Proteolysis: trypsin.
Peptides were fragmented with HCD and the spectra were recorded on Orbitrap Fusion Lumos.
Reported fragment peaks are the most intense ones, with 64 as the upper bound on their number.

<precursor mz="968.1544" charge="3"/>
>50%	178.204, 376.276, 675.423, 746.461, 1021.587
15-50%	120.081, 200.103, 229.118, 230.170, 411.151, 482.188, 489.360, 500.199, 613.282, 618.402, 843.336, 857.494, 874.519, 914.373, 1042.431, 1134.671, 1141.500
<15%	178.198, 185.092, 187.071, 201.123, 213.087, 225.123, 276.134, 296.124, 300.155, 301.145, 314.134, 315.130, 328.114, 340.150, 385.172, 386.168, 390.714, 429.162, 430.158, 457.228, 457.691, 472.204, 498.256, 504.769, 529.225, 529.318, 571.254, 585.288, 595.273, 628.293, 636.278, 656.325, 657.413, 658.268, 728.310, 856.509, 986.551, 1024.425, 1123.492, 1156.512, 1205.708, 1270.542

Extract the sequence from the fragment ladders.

Converting the precursor at m/z 968.1544 (3+) to neutral mass gives 2901.441 Da.

y ladder from the C-terminus, baseline water + proton = 19.018:
y1 376.276: +357.258 = K(+229.16)
y2 489.360: +113.084 = L/I
y3 618.402: +129.042 = E
y4 675.423: +57.021 = G
y5 746.461: +71.038 = A
y6 874.519: +128.058 = Q
y7 1021.587: +147.068 = F
y8 1134.671: +113.084 = L/I
y9 1205.708: +71.037 = A
MH+ exceeds the last y ion by 1696.74, corresponding to a stretch of undetermined residues

With a proton (1.007) as the starting point, the b ladder from the N-terminus reads:
b2 213.087: +212.080 = a gap that may be D + P (this step gives no order)
b3 328.114: +115.027 = D
b4 429.162: +101.048 = T
b5 500.199: +71.037 = A
b6 613.282: +113.083 = L/I
b7 728.310: +115.028 = D
b8 843.336: +115.026 = D
b9 914.373: +71.037 = A
b10 1042.431: +128.058 = Q
b11 1141.500: +99.069 = V
b12 1270.542: +129.042 = E

The complement of y 1205.708 lies 427.21 from b 1270.542: a stretch of undetermined residues

From these steps alone: [212.080 Da]DTALDDAQVE[427.21 Da]ALFQAGELK[+229.1629]. Leu and Ile weigh the same, so both are written L.

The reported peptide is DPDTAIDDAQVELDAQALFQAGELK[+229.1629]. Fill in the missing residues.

DP accounts for the 212.080 gap (calc. 212.080).
LDAQ accounts for the 427.21 gap (calc. 427.207).
The whole peptide comes to 2901.445 Da, against 2901.441 measured.

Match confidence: 0.99
Peak assignments: 376.28 y1; 489.36 y2; 618.40 y3; 675.42 y4; 746.46 y5; 874.52 y6; 1021.59 y7; 1134.67 y8; 1205.71 y9; 213.09 b2; 328.11 b3; 429.16 b4; 500.20 b5; 613.28 b6; 728.31 b7; 843.34 b8; 914.37 b9; 1042.43 b10; 1141.50 b11; 1270.54 b12; 657.41 y4-H2O; 856.51 y6-H2O; 857.49 y6-NH3; 411.15 b4-H2O; 482.19 b5-H2O; 595.27 b6-H2O; 1024.43 b10-H2O; 1123.49 b11-H2O; 185.09 a2; 472.20 a5; 585.29 a6; 187.07 int. DA; 200.10 int. AQ; 201.12 int. ID-CO; 229.12 int. ID; 276.13 int. FQ; 296.12 int. PDT-H2O; 300.16 int. AID; 314.13 int. PDT; 315.13 int. DAQ; 385.17 int. PDTA; 386.17 int. DAQA; 430.16 int. DDAQ; 457.23 int. VELD; 498.26 int. PDTAI; 120.08 immonium F; 230.17 whole tag